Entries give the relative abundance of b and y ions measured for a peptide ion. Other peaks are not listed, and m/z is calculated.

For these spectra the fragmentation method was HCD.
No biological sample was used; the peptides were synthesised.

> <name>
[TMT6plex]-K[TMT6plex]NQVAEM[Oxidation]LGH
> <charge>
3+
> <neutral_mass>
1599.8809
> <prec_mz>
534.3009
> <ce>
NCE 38
m/e       Abund [%] Annotation
156.077   100.00    y1
213.098   32.01     y2
294.218   3.00      b1++
326.182   5.00      y3
337.152   2.00      y6++
351.239   3.00      b2++
415.268   18.99     b3++
464.803   25.00     b4++
473.218   1.00      y4
500.321   29.00     b5++
564.843   95.02     b6++
587.428   2.00      b1
638.360   26.00     b7++
694.902   4.00      b8++
723.413   6.00      b9++
999.635   2.00      b5
1128.678  2.00      b6
END

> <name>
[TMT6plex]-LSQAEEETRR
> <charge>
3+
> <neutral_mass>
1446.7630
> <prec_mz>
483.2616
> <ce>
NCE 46
m/e       Abund [%] Annotation
166.114   2.00      y2++
175.119   100.00    y1
216.638   20.00     y3++
281.159   6.00      y4++
331.220   2.00      y2
343.254   50.98     b1
345.680   6.00      y5++
410.201   2.00      y6++
430.286   62.01     b2
432.268   5.00      y3
445.720   2.00      y7++
553.265   5.00      y9++
558.345   50.00     b3
561.310   2.00      y4
629.382   15.00     b4
690.353   3.00      y5
758.425   10.00     b5
END

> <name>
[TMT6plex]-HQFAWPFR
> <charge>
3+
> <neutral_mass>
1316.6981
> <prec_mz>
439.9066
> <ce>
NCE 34
m/e       Abund [%] Annotation
175.119   35.01     y1
184.118   7.00      b1++
210.124   12.00     y3++
248.147   62.99     b2++
321.682   28.00     b3++
322.187   16.00     y2
357.200   7.00      b4++
367.229   66.02     b1
419.240   100.00    y3
495.288   54.98     b2
605.319   40.99     y4
642.356   16.00     b3
676.357   36.01     y5
713.393   25.00     b4
823.425   10.00     y6
END

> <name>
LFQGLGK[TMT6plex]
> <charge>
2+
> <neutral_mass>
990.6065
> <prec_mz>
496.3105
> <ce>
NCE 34
m/e       Abund [%] Annotation
261.160   16.00     b2
376.276   21.00     y1
389.218   2.00      b3
433.297   100.00    y2
446.240   3.00      b4
546.381   27.00     y3
603.403   89.99     y4
731.461   21.00     y5
END

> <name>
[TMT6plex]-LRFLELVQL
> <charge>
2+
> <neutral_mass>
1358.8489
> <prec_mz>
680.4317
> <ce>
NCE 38
m/e       Abund [%] Annotation
132.102   9.00      y1
260.160   15.00     y2
343.254   2.00      b1
359.229   2.00      y3
380.258   4.00      b4++
444.779   100.00    b5++
499.355   4.00      b2
501.321   89.99     b6++
550.855   68.99     b7++
614.884   64.99     b8++
646.424   2.00      b3
759.508   3.00      b4
888.550   42.99     b5
1001.635  43.99     b6
1017.609  1.00      y8
1100.703  32.01     b7
1228.761  3.00      b8
END

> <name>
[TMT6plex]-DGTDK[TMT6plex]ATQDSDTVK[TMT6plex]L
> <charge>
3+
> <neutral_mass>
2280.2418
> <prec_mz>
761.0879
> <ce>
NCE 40
m/e       Abund [%] Annotation
345.197   60.01     b1
402.219   12.00     b2
488.279   22.00     b5++
489.360   64.01     y2
503.266   12.00     b3
523.798   14.00     b6++
574.322   12.00     b7++
588.428   17.00     y3
618.293   100.00    b4
638.351   15.00     b8++
689.476   47.00     y4
695.864   58.01     b9++
739.380   8.00      b10++
796.894   54.00     b11++
804.503   11.00     y5
832.485   14.00     y11++
847.418   17.00     b12++
891.535   37.01     y6
896.952   4.00      b13++
969.033   9.00      y14++
1006.562  16.00     y7
1134.620  7.00      y8
1306.705  8.00      y10
1390.721  5.00      b9
END

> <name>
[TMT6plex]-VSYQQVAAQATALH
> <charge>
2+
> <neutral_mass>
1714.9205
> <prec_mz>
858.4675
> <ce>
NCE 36
m/e       Abund [%] Annotation
156.077   100.00    y1
269.161   23.00     y2
329.239   14.00     b1
340.198   9.00      y3
416.271   12.00     b2
441.246   7.00      y4
512.283   3.00      y5
579.334   16.00     b3
707.393   26.00     b4
711.378   2.00      y7
782.416   1.00      y8
835.451   54.00     b5
934.520   32.01     b6
1005.557  30.00     b7
1076.594  20.00     b8
1204.652  9.00      b9
1275.689  5.00      b10
1376.737  3.00      b11
END

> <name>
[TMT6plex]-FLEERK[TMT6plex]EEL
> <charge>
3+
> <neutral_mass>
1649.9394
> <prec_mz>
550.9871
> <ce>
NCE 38
m/e       Abund [%] Annotation
132.102   6.00      y1
377.239   18.99     b1
452.277   17.00     y5++
490.323   24.00     b2
516.798   100.00    y6++
581.319   5.00      y7++
619.365   56.01     b3
637.861   11.00     y8++
748.408   83.98     b4
904.509   2.00      b5
END

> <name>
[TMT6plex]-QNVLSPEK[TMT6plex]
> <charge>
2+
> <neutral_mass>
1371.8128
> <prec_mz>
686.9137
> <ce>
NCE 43
m/e       Abund [%] Annotation
358.229   62.01     b1
376.276   75.98     y1
472.272   100.00    b2
505.318   9.00      y2
571.340   77.00     b3
602.371   97.02     y3
684.424   49.00     b4
689.403   52.98     y4
771.456   26.00     b5
802.487   24.00     y5
901.556   7.00      y6
997.552   3.00      b7
1015.599  6.00      y7
END

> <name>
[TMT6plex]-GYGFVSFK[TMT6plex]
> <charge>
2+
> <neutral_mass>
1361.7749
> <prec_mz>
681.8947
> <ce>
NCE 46
m/e       Abund [%] Annotation
287.192   79.98     b1
376.276   52.00     y1
450.255   42.99     b2
507.276   100.00    b3
523.344   24.00     y2
610.376   37.01     y3
654.345   83.98     b4
709.445   12.00     y4
753.413   21.00     b5
840.445   11.00     b6
856.513   3.00      y5
913.534   3.00      y6
987.514   1.00      b7
1076.598  1.00      y7
END